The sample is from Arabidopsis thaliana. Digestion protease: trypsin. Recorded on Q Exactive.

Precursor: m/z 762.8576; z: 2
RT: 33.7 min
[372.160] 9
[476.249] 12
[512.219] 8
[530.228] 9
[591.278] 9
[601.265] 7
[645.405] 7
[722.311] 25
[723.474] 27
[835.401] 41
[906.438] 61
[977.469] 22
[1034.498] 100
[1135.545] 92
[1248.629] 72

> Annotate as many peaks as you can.
b3-H2O 372.160 | y4 476.249 | b5-H2O 530.228 | y5 591.278 | b6-H2O 601.265 | y6 722.311 | y7 835.401 | y8 906.438 | y9 977.469 | y10 1034.498 | y11 1135.545 | y12 1248.629

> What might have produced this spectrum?
EM[Oxidation]LTGAALMDEATR (99%)

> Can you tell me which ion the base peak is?
The peak at m/z 1034.498 is assigned to y10, which represents the last 10 residues (GAALMDEATR), charge 1+.

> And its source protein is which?
Glucose-6-phosphate isomerase 1, chloroplastic (PGI1, Q8H103), residues 329 to 342; number of other genes with the same peptide: 2.

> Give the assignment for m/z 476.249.
mz=476.249; ion=y4; description=the last 4 residues (EATR), charge 1+